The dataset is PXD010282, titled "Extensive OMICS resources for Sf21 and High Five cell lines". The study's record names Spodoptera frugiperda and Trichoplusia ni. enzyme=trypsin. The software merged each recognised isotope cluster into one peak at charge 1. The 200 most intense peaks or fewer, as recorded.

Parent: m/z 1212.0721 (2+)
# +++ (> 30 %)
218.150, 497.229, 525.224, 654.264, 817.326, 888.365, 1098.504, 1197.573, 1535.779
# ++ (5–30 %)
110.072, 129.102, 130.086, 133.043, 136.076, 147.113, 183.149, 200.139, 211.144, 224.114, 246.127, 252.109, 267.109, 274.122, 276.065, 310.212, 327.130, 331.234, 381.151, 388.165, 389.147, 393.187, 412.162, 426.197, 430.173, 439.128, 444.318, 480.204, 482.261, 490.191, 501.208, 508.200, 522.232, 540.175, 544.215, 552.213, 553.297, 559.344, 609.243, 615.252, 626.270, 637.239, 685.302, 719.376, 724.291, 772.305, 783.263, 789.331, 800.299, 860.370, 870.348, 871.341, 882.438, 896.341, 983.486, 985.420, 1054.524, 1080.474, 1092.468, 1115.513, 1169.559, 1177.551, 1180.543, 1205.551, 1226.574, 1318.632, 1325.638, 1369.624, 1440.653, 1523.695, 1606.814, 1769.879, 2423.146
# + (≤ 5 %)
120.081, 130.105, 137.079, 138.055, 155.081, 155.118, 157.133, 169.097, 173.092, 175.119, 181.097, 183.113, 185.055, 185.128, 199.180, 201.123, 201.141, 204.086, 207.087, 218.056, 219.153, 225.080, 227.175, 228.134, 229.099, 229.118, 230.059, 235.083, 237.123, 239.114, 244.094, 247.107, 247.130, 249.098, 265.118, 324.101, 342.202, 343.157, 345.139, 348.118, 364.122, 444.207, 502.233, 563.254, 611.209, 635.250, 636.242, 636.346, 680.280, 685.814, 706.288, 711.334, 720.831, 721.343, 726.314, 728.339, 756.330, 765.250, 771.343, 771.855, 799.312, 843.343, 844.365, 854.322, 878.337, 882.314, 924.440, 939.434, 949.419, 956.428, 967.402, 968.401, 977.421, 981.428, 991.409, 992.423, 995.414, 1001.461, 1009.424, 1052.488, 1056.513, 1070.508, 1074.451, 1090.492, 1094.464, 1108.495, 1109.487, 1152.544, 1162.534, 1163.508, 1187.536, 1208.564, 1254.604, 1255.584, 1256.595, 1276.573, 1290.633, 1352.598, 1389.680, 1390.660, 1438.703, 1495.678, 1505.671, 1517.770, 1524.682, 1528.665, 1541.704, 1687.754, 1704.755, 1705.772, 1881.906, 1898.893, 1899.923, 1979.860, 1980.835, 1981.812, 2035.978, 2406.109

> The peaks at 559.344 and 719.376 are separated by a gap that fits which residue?
They sit 160.032 apart, and that matches cysteine (C) with carbamidomethylation (residue mass 160.031).

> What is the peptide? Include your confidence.
1. C[+57.0215]LNHEYAPIVGDATYC[+57.0215]DLIAK, very strong, 99%

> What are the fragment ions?
ion	m/z
y1	147.113
y2	218.150
y3	331.234
y4	444.318
y5	559.344
y6	719.376
y7	882.438
y8	983.486
y9	1054.524
y10	1169.559
y11	1226.574
y12	1325.638
y14	1535.779
y15	1606.814
y16	1769.879
y18	2035.978
b2	274.122
b3	388.165
b4	525.224
b5	654.264
b6	817.326
b7	888.365
b8	985.420
b9	1098.504
b10	1197.573
b11	1254.604
b12	1369.624
b13	1440.653
b13 2+	720.831
b14	1541.704
b15	1704.755
y1-H2O	129.102
y1-NH3	130.086
y2-H2O	200.139
y2-NH3	201.123
y11-H2O	1208.564
y14-H2O	1517.770
y17-NH3	1881.906
b4-NH3	508.200
b5-NH3	637.239
b6-H2O	799.312
b6-NH3	800.299
b7-NH3	871.341
b8-H2O	967.402
b8-NH3	968.401
b10-NH3	1180.543
b12-NH3	1352.598
b14-H2O	1523.695
b15-NH3	1687.754
a1	133.043
a2	246.127
a4	497.229
a5	626.270
a6	789.331
a7	860.370
a9	1070.508
prec	2423.146
internal AT-H2O	155.081
internal IA-CO	157.133
internal AP	169.097
internal AT	173.092
internal PI-CO	183.149
internal IA	185.128
internal LI-CO	199.180
internal PI	211.144
internal NH-CO	224.114
internal LI	227.175
internal LN	228.134
internal DL	229.118
internal TY-CO	237.123
internal HE-CO	239.114
internal GDA	244.094
internal TY-H2O	247.107
internal HE-H2O	249.098
internal NH	252.109
internal TY	265.118
internal HE	267.109
internal C[+57.0215]D	276.065
internal PIV	310.212
internal YC[+57.0215]	324.101
internal DLI	342.202
internal GDAT	345.139
internal NHE	381.151
internal C[+57.0215]DL	389.147
internal HEY-H2O	412.162
internal HEY	430.173
internal YC[+57.0215]D	439.128
internal PIVGD	482.261
internal HEYA	501.208
internal C[+57.0215]DLI	502.233
internal TYC[+57.0215]D	540.175
internal NHEY	544.215
internal YC[+57.0215]DL	552.213
internal PIVGDA	553.297
H immonium	110.072
Y immonium	136.076
y1-H2O isotope	130.105
Y immonium isotope	137.079
y2-H2O isotope	201.141
y2 isotope	219.153
a2 isotope	247.130
b15 isotope	1705.772

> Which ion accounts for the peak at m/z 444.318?
m/z 444.318 is y4: the last 4 residues (LIAK), charge 1+.